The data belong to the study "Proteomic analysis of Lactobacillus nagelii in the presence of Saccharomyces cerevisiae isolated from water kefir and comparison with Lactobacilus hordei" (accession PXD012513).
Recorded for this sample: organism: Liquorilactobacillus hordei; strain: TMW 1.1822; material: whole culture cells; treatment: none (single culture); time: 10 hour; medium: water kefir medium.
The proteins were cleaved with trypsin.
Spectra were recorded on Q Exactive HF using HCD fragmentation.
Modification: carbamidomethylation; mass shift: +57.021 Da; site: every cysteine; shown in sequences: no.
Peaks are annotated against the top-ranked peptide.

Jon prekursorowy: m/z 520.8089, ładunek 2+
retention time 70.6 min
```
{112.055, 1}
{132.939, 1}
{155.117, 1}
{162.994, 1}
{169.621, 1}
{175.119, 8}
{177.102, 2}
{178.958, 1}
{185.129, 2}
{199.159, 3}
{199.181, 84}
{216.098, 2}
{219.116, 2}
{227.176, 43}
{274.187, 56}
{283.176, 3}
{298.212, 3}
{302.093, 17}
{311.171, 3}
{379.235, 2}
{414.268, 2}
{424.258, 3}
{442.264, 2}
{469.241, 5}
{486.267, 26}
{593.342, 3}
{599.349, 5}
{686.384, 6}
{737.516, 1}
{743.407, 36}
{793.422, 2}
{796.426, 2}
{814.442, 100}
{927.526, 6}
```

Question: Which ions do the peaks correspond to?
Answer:
175.119	y1
274.187	y2
486.267	y4
599.349	y5
686.384	y6
743.407	y7
814.442	y8
927.526	y9
227.176	b2
298.212	b3
442.264	b5
469.241	y4-NH3
796.426	y8-H2O
424.258	b5-H2O
199.181	a2
414.268	a5
185.129	int(LA)
216.098	int(AGS)

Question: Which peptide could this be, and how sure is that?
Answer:
* LLAGSIPDVR | 0.99

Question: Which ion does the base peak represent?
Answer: The peak at m/z 814.442 is the ion y8, which here means the last 8 residues (AGSIPDVR), charge 1+.